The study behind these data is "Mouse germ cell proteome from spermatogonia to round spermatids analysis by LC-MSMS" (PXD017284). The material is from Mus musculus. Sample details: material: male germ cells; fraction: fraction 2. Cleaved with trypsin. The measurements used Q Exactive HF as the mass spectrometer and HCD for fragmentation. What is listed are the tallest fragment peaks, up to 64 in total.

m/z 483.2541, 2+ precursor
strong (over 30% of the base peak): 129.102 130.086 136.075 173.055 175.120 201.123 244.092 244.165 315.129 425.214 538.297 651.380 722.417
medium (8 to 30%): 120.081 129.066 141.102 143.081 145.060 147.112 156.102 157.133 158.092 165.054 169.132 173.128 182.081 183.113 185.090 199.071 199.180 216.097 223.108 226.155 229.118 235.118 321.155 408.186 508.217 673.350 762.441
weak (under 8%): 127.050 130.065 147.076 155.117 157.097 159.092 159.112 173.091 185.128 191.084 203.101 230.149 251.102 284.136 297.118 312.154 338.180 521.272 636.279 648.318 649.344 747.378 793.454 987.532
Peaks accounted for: 175.120 -> y1; 338.180 -> y2; 425.214 -> y3; 538.297 -> y4; 651.380 -> y5; 722.417 -> y6; 793.454 -> y7; 173.055 -> b2; 244.092 -> b3; 315.129 -> b4; 158.092 -> y1-NH3; 321.155 -> y2-NH3; 408.186 -> y3-NH3; 521.272 -> y4-NH3; 297.118 -> b4-H2O; 145.060 -> a2; 216.097 -> a3; 129.066 -> int(GA); 143.081 -> int(AA); 157.133 -> int(AI-CO); 173.128 -> int(LS-CO); 183.113 -> int(LS-H2O); 185.128 -> int(AI); 201.123 -> int(LS); 223.108 -> int(SY-CO); 251.102 -> int(SY); 136.075 -> imm Y
Candidates:
1. DGAAILSYR (very strong)
PTMs: none
Molecular formula: C42H68N12O14
Error: -4.3 ppm
Share of listed intensity explained: 64%
Bonds covered: 7 of 8
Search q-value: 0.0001
From protein: Nuclear pore membrane glycoprotein 210 (Nup210, Q9QY81)
Neutral mass: 964.494 Da
Residues whose order the peaks leave open: D1-G2